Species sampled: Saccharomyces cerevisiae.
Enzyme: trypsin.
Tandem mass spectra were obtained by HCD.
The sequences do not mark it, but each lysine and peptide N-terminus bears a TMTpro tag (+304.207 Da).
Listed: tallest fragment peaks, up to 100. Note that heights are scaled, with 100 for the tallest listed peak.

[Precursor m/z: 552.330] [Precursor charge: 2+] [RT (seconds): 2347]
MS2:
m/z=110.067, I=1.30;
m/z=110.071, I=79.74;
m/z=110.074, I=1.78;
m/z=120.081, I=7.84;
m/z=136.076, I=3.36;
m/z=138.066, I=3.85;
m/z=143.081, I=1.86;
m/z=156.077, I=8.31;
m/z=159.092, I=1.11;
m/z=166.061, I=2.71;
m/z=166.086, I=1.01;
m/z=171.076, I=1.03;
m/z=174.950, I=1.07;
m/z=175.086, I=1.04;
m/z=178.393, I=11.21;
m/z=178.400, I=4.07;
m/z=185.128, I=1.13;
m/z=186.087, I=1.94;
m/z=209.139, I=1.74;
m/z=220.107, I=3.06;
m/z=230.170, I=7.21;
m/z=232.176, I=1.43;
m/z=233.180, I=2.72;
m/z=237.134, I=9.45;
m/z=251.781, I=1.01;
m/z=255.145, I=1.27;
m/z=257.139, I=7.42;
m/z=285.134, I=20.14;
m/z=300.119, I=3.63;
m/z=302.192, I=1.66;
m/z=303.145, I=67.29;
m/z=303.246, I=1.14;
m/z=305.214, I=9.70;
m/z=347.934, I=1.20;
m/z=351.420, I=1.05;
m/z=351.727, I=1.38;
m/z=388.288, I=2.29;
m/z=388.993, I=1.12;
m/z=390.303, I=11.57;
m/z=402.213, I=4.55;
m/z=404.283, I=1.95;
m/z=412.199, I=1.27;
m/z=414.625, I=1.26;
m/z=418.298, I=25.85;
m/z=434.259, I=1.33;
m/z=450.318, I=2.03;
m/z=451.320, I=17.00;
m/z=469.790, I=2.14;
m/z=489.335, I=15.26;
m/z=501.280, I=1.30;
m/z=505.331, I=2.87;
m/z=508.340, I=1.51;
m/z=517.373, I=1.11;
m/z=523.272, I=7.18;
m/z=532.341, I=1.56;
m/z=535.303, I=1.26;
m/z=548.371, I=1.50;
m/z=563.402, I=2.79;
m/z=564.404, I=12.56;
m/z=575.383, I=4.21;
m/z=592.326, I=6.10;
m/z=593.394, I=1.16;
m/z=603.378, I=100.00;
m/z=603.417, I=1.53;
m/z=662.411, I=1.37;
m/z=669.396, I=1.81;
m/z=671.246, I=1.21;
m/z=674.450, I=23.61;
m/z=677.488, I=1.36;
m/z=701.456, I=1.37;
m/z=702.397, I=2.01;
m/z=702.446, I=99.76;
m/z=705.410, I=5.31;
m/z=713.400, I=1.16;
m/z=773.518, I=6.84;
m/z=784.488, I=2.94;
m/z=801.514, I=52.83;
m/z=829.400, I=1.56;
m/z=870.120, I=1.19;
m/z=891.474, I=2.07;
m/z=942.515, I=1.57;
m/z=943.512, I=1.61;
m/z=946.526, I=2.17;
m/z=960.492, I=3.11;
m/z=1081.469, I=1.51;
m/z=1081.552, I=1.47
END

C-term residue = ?
Phenylalanine [F].

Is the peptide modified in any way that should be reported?
No.

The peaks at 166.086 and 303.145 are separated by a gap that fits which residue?
The gap equals 137.059 and corresponds to histidine (H), which has a residue mass of 137.059.

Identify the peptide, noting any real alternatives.
#1 IANVVHF (confident, 98%)

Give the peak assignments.
| m/z | ion |
|---|---|
| 603.378 | b3 |
| 702.446 | b4 |
| 110.071 | H immonium |
| 303.145 | y2 |
| 801.514 | b5 |
| 418.298 | b1 |
| 674.450 | a4 |
| 285.134 | y2-H2O |
| 489.335 | b2 |
| 390.303 | a1 |
| 305.214 | whole tag |
| 237.134 | VH internal |
| 120.081 | F immonium |
| 773.518 | a5 |
| 402.213 | y3 |
| 575.383 | a3 |
| 784.488 | b5-NH3 |
| 469.790 | b6++ |
| 186.087 | AN internal |
| 209.139 | VH-CO internal |
| 501.280 | y4 |
| 166.086 | y1 |

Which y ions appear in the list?
y1, y2, y3 and y4.

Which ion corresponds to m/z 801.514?
You are looking at b5 at m/z 801.514, which corresponds to the first 5 residues (IANVV), charge 1+.

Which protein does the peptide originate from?
ATP synthase subunit f, mitochondrial (ATP17, Q06405), residues 30 to 36.